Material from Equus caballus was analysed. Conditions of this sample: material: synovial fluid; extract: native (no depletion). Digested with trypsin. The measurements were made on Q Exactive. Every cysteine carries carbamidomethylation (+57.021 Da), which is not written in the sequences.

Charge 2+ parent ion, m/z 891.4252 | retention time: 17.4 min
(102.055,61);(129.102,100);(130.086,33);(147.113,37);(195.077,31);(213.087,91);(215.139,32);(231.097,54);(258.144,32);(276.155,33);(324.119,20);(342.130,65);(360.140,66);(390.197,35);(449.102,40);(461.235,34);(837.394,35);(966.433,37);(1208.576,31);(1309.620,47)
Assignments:
m/z 147.11: y1
m/z 276.16: y2
m/z 390.20: y3
m/z 461.24: y4
m/z 837.39: y8
m/z 966.43: y9
m/z 1208.58: y11
m/z 1309.62: y12
m/z 231.10: b2
m/z 360.14: b3
m/z 129.10: y1-H2O
m/z 130.09: y1-NH3
m/z 258.14: y2-H2O
m/z 213.09: b2-H2O
m/z 342.13: b3-H2O
m/z 102.06: a1
m/z 215.14: internal IT
Putative IDs:
1. ETEITNKETSTSANEK 99%
PTMs: none
Calculated mass: 1780.8327 Da
Explained intensity: 90%
Bonds covered: 10 of 15
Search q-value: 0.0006
Neutral mass: 1780.836 Da